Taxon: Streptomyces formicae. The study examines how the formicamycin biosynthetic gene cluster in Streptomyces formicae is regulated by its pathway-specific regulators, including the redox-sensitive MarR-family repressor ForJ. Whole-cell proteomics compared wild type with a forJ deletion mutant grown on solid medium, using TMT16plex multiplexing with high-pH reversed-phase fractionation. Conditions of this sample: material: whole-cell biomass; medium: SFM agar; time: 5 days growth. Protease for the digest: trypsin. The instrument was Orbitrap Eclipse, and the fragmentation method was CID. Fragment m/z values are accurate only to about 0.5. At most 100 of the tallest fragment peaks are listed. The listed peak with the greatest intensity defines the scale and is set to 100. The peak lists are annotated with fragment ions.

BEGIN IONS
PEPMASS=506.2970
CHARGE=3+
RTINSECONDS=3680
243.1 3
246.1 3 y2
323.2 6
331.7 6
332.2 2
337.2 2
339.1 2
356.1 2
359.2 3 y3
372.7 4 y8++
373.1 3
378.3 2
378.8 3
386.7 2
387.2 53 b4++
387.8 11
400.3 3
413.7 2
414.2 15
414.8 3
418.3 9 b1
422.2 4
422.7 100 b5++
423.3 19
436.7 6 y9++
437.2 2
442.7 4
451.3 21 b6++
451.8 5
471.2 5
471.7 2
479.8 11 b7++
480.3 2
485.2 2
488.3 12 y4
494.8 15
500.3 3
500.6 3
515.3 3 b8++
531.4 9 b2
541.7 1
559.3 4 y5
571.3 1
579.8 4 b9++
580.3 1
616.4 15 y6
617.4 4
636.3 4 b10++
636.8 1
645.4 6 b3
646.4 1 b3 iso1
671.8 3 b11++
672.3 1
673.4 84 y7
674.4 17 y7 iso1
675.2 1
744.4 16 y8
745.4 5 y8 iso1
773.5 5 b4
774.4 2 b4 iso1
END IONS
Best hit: (tmtpro)-ILNQAGGAEIAR
Posterior probability: 0.99
Other contenders: none in contention
Molecular formula: C59[13C]7H114N18[15N]2O20; Calculated monoisotopic mass: 1515.8694 Da; Error: -0.1 ppm; Explained intensity: 73%; Cleavages seen: 11 of 11; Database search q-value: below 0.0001; Protein match: Tellurium resistance protein TerD (KY5_3687, A0A291QB67); Taxon: Streptomyces formicae; Measured neutral mass: 1515.869 Da; Stretches of unproven order: none